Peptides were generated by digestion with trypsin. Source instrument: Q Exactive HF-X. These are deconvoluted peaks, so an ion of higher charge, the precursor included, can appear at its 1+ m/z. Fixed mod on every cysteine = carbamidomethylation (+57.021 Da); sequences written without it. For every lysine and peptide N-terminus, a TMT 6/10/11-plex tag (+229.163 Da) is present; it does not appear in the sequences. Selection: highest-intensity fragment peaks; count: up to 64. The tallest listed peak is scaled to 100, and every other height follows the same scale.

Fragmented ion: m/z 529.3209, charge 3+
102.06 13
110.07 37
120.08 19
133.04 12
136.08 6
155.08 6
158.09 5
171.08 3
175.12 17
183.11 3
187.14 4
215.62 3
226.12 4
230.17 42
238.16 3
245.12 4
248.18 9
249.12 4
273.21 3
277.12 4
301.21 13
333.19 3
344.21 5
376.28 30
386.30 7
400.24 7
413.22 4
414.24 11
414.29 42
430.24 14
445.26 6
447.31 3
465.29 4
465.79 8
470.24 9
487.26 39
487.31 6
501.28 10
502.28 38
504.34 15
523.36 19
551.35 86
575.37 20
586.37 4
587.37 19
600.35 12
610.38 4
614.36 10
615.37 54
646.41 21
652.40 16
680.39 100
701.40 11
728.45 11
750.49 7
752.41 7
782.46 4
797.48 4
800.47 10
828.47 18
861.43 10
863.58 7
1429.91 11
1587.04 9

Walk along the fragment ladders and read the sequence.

Precursor (3+) at m/z 529.3209: neutral mass 1584.941 Da.

y-ion series, C-terminus onward, starting at 19.018 (water plus a proton):
y1 376.28: +357.26 = K(+229.16)
y2 504.34: +128.06 = Q
y3 575.37: +71.03 = A
y4 646.41: +71.04 = A
Last y ion to whole peptide (MH+): 939.54 = residues left unassigned

With a proton (1.007) as the starting point, the b ladder from the N-terminus reads:
b1 301.21: +300.20 = A with the terminal +229.16
b2 414.29: +113.08 = L/I
b3 551.35: +137.06 = H
b4 680.39: +129.04 = E

Across the two ladders, b 680.39 to the complement of y 646.41: 260.16 = maybe F + L/I; order not shown

Sequence with mass gaps: ALHE[260.16]AAQK. Leu and Ile weigh the same, so both are written L.

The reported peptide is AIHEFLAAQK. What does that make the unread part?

FL weighs 260.152, for the gap of 260.16.
Total: 1584.939 Da calculated, 1584.941 Da from the precursor.

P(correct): 99%
What each peak is: immonium E 102.06, immonium H 110.07, immonium F 120.08, cleaved tag 230.17, EF-CO internal 249.12, a1 273.21, EF internal 277.12, b1 301.21, y1 376.28, a2 386.30, b5^2+ 414.24, b2 414.29, y2-NH3 487.31, y2 504.34, a3 523.36, b3 551.35, y3 575.37, y4 646.41, a4 652.40, b4 680.39